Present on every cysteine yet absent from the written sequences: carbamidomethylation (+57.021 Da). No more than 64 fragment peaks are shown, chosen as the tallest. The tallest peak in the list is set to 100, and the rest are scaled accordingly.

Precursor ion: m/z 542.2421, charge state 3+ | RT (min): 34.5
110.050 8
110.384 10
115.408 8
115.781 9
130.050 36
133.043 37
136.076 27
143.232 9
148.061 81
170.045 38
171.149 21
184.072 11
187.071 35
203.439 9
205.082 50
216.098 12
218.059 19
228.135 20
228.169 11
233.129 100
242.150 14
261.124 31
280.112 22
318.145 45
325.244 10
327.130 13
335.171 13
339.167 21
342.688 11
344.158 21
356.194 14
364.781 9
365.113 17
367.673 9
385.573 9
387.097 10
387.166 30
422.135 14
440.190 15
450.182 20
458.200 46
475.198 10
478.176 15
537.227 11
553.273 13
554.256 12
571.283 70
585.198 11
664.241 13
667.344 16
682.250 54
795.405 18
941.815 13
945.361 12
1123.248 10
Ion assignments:
* 148.061 = y1
* 205.082 = y2
* 365.113 = y3
* 422.135 = y4
* 585.198 = y5
* 682.250 = y6
* 216.098 = b2
* 344.158 = b3
* 458.200 = b4
* 571.283 = b5
* 130.050 = y1-H2O
* 187.071 = y2-H2O
* 664.241 = y6-H2O
* 327.130 = b3-NH3
* 440.190 = b4-H2O
* 553.273 = b5-H2O
* 554.256 = b5-NH3
* 667.344 = b6-NH3
* 795.405 = b7-NH3
* 218.059 = internal GC
* 228.135 = internal NL
* 233.129 = internal PY-CO
* 242.150 = internal LQ
* 261.124 = internal PY
* 318.145 = internal PYG
* 356.194 = internal QNL
* 478.176 = internal PYGC
* 133.043 = immonium C(cam)
* 136.076 = immonium Y
Proposed sequence: NTQNLLQMPYGCGE
Confidence: confident
Formula: C67H105N19O24S2
Mass error: +1.4 ppm
Share of listed intensity explained: 71%
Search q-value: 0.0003
Precursor neutral mass: 1623.704 Da
Termini: one end was not made by the enzyme
Stretches of unproven order: N1-T2, L6-M8

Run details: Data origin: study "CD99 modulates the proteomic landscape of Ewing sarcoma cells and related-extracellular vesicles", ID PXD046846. The sample analysed here came from Homo sapiens. Conditions of this sample: strain: TC-71; material: extracellular vesicles from cell culture medium; health: Ewing sarcoma; medium: IMDM with 10% vesicle-depleted fetal bovine serum; time: 24 h conditioning; extract: RIPA lysate, tryptic digest. Digestion enzyme: trypsin. Data were collected on Q Exactive.